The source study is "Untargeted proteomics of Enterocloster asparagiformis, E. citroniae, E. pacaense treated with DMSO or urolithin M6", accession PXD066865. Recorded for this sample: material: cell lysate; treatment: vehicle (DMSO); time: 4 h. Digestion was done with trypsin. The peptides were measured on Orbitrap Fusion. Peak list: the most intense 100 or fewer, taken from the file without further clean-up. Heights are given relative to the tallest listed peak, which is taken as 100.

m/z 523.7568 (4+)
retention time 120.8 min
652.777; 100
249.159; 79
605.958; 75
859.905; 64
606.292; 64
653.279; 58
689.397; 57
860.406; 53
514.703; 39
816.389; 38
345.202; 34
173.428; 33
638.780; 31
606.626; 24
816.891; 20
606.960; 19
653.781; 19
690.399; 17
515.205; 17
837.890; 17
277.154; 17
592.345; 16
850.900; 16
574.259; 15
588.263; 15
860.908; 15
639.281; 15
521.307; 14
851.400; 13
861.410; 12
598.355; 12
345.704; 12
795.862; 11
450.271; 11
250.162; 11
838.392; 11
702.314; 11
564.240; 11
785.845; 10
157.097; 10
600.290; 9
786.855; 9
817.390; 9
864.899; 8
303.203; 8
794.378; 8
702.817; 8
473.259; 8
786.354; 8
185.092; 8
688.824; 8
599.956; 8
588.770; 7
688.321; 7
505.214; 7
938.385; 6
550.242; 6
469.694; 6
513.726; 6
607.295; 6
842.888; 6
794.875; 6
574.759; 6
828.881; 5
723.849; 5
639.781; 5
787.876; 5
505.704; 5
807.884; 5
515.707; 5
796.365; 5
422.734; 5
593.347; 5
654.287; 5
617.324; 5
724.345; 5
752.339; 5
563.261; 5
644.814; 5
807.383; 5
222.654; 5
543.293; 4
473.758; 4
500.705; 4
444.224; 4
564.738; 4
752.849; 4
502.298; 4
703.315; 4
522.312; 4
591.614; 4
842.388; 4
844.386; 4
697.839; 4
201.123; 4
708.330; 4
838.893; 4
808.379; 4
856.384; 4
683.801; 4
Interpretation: YLPSGGAGTLGYEVPAAFGVK with a calcium ion in place of two protons (+37.947 Da); the site is not settled
P(correct): 90%
Precursor neutral mass: 2090.998 Da
Peak labels: {"249.159": "a2", "250.162": "a2 13C", "277.154": "b2", "303.203": "y3", "345.202": "y7++", "345.704": "y7++ 13C", "444.224": "internal PAAFG", "450.271": "y4", "521.307": "y5", "522.312": "y5 13C", "543.293": "internal PAAFGV", "592.345": "y6", "593.347": "y6 13C", "644.814": "y12++", "689.397": "y7", "690.399": "y7 13C", "723.849": "y14++", "724.345": "y14++ 13C", "787.876": "y16++", "807.383": "y17-H2O++", "807.884": "y17-H2O++ 13C", "808.379": "y17-H2O++ 13C2", "816.389": "y17++", "816.891": "y17++ 13C", "817.390": "y17++ 13C2", "850.900": "y18-H2O++", "851.400": "y18-H2O++ 13C", "859.905": "y18++", "860.406": "y18++ 13C", "860.908": "y18++ 13C2", "861.410": "y18++ 13C3"}